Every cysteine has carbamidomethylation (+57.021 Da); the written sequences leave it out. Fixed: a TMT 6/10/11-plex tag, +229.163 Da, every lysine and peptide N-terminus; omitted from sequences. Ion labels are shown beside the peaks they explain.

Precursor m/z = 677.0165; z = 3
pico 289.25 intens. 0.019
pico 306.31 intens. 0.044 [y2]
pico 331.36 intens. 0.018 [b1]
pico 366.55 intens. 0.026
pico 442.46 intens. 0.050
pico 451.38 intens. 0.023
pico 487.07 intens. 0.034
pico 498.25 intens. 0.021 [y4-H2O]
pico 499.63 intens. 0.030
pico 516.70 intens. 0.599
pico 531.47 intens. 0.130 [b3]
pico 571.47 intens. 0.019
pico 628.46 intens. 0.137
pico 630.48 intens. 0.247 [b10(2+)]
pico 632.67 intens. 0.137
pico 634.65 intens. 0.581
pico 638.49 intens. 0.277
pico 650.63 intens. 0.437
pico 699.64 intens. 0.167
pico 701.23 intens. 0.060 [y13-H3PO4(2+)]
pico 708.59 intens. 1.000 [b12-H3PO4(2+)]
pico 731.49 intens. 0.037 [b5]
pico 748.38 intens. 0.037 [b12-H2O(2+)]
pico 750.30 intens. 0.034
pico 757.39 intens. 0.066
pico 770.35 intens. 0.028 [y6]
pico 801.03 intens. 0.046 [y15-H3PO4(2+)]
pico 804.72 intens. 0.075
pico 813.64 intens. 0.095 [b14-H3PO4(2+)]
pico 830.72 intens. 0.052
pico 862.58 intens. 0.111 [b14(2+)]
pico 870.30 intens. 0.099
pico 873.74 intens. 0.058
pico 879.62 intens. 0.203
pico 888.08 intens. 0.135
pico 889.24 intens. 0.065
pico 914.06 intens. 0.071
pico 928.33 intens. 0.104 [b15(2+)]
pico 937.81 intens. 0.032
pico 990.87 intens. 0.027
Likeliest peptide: TAEISSTALRSS[Phospho]PIMR
Match probability: 0.95
Modified residues: phosphorylation on S12
Chemical formula: C79[13C]4H147N23[15N]O30PS
Monoisotopic mass: 2028.0278 Da
Cleavages seen: 6 of 15
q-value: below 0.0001
Stretches of unproven order: A2-E3, I4-S5, S6-R10, S11-I14

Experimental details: The material is from Homo sapiens. The study asks which protein expression and phosphorylation changes follow microtubule depolymerization by vincristine in G1-phase primary acute lymphoblastic leukemia cells. Elutriated G1 cells were treated with vehicle or vincristine for 12 h, with or without palbociclib pretreatment to block death induction, in biological triplicate and measured by TMT-multiplexed phosphoproteomics and total proteomics. Sample conditions: strain: ALL-5 primary acute lymphoblastic leukemia cells; material: cells (G1 phase, elutriated); health: acute lymphoblastic leukemia; medium: Iscove's Modified Dulbecco's Medium with supplements; extract: phosphopeptide enriched (TiO2 and Fe-NTA). Enzyme: trypsin. Mass spectrometer: Orbitrap Fusion Lumos. The fragment scans are low resolution (about ±0.5 m/z).